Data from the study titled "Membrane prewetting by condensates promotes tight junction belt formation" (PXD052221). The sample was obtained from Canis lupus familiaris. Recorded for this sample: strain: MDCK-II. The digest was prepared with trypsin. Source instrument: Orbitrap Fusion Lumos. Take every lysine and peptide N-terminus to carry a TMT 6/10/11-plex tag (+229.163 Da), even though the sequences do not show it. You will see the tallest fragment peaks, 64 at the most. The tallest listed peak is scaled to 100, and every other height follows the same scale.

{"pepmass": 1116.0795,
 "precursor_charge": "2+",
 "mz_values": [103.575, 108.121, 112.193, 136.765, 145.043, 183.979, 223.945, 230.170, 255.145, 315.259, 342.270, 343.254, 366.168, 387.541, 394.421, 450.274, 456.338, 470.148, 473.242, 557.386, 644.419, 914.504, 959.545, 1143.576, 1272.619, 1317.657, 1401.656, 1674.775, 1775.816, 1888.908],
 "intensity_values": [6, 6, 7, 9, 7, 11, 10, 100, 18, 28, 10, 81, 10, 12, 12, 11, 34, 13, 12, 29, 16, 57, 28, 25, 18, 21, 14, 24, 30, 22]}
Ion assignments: 914.504 [y9] | 1143.576 [y11 +ND] | 1272.619 [y12 +E] | 1401.656 [y13 +E] | 1674.775 [y15 +SW] | 1775.816 [y16 +T] | 1888.908 [y17 +L] | 343.254 [b1 +I] | 456.338 [b2 +L] | 557.386 [b3 +T] | 644.419 [b4 +S] | 959.545 [b6 +WE] | 1317.657 [b9 +END] | 255.145 [y2-17] | 315.259 [a1] | 230.170 [intact tag]
Sequences that fit:
- ILTSWEENDLVQSTGGPR: 0.90
PTMs: only the fixed ones
Calculated monoisotopic mass: 2230.1433 Da
Mass error: +0.5 ppm
Explained intensity: 80%
Backbone bonds with an ion: 8 of 17
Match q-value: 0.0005
Protein match: Protein phosphatase 6 regulatory subunit 1 (PPP6R1, A0A8I3RRF7)
Precursor neutral mass: 2230.144 Da
Order not fixed by the main ion series: N8-D9, L10-R18